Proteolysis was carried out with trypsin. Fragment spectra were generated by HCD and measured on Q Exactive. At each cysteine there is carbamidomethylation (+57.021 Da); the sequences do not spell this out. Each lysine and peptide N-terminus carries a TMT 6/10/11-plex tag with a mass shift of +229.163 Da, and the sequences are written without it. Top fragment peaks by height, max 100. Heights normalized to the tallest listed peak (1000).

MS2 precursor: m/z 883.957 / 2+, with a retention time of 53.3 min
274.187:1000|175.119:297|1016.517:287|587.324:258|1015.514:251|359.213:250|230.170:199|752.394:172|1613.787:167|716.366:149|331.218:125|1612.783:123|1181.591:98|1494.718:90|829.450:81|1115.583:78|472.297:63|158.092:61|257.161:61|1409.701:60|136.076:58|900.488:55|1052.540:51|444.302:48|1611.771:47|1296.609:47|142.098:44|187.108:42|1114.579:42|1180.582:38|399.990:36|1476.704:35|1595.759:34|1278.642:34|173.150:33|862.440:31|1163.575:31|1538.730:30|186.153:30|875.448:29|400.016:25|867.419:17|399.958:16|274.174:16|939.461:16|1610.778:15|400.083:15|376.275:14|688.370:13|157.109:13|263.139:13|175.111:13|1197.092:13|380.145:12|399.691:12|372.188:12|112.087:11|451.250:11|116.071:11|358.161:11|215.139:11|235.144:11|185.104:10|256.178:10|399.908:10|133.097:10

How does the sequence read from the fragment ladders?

Precursor (2+) at m/z 883.957: neutral mass 1765.899 Da.

The y series goes from the C-terminus, and its starting value is water plus a proton (19.018):
y1 175.119: +156.101 = R
y2 274.187: +99.068 = V
y? 752.394: +478.207 = an unresolved gap
y? 867.419: +115.025 = D
y? 1180.582: +313.163 = an unresolved gap
Last y -> MH+ (whole peptide): 586.32 = an unresolved gap

b series (read from the N-terminus; start 1.007, a proton):
b1 359.213: +358.206 = E with the terminal +229.16
b2 472.297: +113.084 = L/I
b3 587.324: +115.027 = D
b4 716.366: +129.042 = E
b5 829.450: +113.084 = L/I
b6 900.488: +71.038 = A
b7 1015.514: +115.026 = D
b8 1114.579: +99.065 = V

Joining the ladders at b 1114.579 and y 274.187: 379.15 = an unresolved gap

Reading, N- to C-terminus: ELDELADV{379.15}VR (unresolved stretches are given as masses). L = Leu or Ile.

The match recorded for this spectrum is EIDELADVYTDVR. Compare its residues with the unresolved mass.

Gap 379.15 -> YTD (379.138)
The peptide's calculated mass is 1765.894 Da.

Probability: 99%
Labelled peaks: y1 175.119 | y2 274.187 | y6 752.394 | y7 867.419 | y10 1180.582 | b1 359.213 | b2 472.297 | b3 587.324 | b4 716.366 | b5 829.450 | b6 900.488 | b7 1015.514 | b8 1114.579 | y1-H2O 157.109 | y1-NH3 158.092 | y2-H2O 256.178 | y2-NH3 257.161 | y3-NH3 372.188 | a1 331.218 | a2 444.302 | a4 688.370 | p-NH3++ 875.448 | int(VY-CO) 235.144 | int(VY) 263.139 | int(IDE) 358.161 | int(YTD) 380.145 | R-NH3 immonium 112.087 | Y immonium 136.076 | whole tag 230.170 | b7 M+1 1016.517